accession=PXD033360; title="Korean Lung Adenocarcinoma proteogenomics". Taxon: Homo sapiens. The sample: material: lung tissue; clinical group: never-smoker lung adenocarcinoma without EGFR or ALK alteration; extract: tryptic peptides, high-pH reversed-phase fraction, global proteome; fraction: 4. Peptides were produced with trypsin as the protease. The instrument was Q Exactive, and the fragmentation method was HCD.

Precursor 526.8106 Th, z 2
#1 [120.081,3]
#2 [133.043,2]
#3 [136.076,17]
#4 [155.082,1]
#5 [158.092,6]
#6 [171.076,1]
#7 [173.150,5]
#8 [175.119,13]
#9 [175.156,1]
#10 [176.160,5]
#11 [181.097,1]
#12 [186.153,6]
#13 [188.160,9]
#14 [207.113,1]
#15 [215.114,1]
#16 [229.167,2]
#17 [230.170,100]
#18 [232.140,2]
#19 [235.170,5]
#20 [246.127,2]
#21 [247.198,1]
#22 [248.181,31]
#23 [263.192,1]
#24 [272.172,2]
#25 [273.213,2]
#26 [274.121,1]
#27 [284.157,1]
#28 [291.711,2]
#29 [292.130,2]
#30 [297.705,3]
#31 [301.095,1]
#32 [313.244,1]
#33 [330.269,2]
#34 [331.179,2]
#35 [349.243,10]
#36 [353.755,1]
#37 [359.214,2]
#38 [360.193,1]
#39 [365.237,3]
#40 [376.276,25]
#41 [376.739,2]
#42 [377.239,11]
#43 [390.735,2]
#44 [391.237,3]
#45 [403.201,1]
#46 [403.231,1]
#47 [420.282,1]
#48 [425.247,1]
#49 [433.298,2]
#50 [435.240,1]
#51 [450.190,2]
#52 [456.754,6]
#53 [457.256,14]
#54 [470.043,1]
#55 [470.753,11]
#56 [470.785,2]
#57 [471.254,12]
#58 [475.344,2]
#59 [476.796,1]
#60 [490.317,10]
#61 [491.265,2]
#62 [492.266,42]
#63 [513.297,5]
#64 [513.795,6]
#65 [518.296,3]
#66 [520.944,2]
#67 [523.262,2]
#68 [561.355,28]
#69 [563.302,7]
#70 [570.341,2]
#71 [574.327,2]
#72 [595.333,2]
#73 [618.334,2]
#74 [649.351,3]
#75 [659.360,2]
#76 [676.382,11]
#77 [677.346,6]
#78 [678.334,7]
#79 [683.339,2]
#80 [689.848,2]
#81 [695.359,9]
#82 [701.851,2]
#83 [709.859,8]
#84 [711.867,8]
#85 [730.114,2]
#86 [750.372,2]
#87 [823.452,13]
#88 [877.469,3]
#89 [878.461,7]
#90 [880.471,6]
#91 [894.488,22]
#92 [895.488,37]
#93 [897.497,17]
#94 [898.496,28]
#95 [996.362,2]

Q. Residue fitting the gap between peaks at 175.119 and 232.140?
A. Gap of 57.021 observed, consistent with residue mass 57.021 for glycine (G).

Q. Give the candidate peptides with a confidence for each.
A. {"(tmt)-FLAPYGR": "90%"}

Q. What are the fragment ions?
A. 175.119 = y1 +R | 232.140 = y2 +G | 492.266 = y4 +PY | 563.302 = y5 +A | 676.382 = y6 +L | 377.239 = b1 +(tmt)-F | 490.317 = b2 +L | 561.355 = b3 +A | 158.092 = y1-NH3 | 215.114 = y2-NH3 | 659.360 = y6-NH3 | 349.243 = a1 | 518.296 = precursor-NH3++ | 120.081 = imm F | 136.076 = imm Y | 230.170 = intact tag

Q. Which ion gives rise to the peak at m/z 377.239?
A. m/z 377.239, ion b1, the first residue (F), charge 1+.

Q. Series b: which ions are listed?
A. b1, b2 and b3.

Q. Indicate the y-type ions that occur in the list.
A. y1, y2, y4, y5 and y6.

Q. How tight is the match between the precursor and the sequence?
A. The theoretical m/z is 526.8082, which gives an error of +4.6 ppm.